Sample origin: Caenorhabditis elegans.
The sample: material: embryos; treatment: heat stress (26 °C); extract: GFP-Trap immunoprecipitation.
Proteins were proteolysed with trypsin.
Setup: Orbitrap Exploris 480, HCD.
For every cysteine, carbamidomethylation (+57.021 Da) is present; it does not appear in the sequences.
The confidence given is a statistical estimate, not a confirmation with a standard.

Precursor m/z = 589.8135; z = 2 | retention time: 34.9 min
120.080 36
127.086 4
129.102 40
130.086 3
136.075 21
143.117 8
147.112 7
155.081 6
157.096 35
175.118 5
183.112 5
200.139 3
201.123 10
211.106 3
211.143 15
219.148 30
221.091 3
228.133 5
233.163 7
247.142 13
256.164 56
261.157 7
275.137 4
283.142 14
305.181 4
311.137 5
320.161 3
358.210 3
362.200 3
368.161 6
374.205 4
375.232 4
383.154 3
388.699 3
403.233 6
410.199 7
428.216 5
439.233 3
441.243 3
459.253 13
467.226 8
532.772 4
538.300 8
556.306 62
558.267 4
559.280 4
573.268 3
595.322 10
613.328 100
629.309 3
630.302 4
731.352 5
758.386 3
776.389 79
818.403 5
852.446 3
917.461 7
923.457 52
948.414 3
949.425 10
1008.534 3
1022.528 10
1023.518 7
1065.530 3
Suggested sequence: GVVFYGPPGTGK
Estimated probability: 0.99
Close rivals: none close
PTMs: none
Elemental formula: C56H83N13O15
Mass error: -0.6 ppm
Matched intensity: 80%
Protein match: Tat-binding homolog 7 (lex-1, P54816)
Residues: 427-438
Organism: Caenorhabditis elegans
Annotated peaks:
m/z 120.080: immonium F
m/z 127.086: GP-CO internal
m/z 129.102: a2
m/z 130.086: y1-NH3
m/z 136.075: immonium Y
m/z 147.112: y1
m/z 155.081: GP internal
m/z 157.096: b2
m/z 219.148: VF-CO internal
m/z 221.091: YG internal
m/z 247.142: VF internal
m/z 256.164: b3
m/z 283.142: FY-CO internal
m/z 305.181: y3
m/z 311.137: FY internal
m/z 362.200: y4
m/z 368.161: FYG internal
m/z 388.699: y8 2+
m/z 403.233: b4
m/z 410.199: PPGTG internal
m/z 441.243: y5-H2O
m/z 459.253: y5
m/z 467.226: VFYG internal
m/z 538.300: y6-H2O
m/z 556.306: y6
m/z 595.322: y7-H2O
m/z 613.328: y7
m/z 758.386: y8-H2O
m/z 776.389: y8
m/z 923.457: y9
m/z 1022.528: y10